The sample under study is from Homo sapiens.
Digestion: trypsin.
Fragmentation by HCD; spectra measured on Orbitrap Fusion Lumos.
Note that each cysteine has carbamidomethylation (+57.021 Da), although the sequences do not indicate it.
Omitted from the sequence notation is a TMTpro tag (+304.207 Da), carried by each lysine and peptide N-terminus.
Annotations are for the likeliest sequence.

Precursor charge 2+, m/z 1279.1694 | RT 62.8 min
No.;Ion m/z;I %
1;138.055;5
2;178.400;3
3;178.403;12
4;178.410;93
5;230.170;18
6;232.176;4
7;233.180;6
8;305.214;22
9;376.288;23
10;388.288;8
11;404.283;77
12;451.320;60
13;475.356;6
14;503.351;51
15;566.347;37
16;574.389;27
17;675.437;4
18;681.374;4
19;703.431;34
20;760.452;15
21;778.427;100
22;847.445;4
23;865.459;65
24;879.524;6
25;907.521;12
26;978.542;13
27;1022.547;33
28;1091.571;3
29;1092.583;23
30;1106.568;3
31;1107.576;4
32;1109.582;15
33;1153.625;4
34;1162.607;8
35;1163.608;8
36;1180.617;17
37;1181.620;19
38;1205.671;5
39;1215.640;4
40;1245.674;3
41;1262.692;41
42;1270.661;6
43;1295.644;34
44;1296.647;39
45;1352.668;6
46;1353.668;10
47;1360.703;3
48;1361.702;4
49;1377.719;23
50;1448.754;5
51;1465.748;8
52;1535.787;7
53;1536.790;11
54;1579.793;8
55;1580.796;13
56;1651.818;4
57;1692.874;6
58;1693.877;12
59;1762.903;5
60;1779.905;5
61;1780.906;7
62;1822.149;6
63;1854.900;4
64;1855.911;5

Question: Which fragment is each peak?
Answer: y1 +K 451.320, y2 +D 566.347, y3 +D 681.374, y4 +P 778.427, y5 +S 865.459, y6 +I 978.542, y7 +N 1092.583, y8 +I 1205.671, y9 +G 1262.692, y10 +N(deam) 1377.719, y11 +A 1448.754, y12 +S 1535.787, y15 +GFD 1854.900, b1 +V 404.283, b2 +V 503.351, b3 +A 574.389, b4 +E 703.431, b5 +G 760.452, b6 +F 907.521, b7 +D 1022.547, b8 +S 1109.582, b9 +A 1180.617, b10 +N(deam) 1295.644, b11 +G 1352.668, b12 +I 1465.748, b13 +N 1579.793, b14 +I 1692.874, b15 +S 1779.905, y5-H2O 847.445, y9-NH3 1245.674, y10-NH3 1360.703, b8-H2O 1091.571, b9-H2O 1162.607, a1 376.288, a2 475.356, a4 675.437, a6 879.524, prec-NH3++ 1270.661, cleaved tag 305.214, b9-H2O isotope 1163.608, b9 isotope 1181.620, b10 isotope 1296.647, y10-NH3 isotope 1361.702, y12 isotope 1536.790, b13 isotope 1580.796, b14 isotope 1693.877, b15 isotope 1780.906, y15 isotope 1855.911

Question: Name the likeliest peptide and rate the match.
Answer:
  VVAEGFDSAN(deam)GINISPDDK, 99%

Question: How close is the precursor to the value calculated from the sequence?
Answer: Theoretical m/z 1279.1675; mass error +1.5 ppm.

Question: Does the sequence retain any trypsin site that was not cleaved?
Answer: None.

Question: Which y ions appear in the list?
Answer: y1, y2, y3, y4, y5, y6, y7, y8, y9, y10, y11, y12 and y15.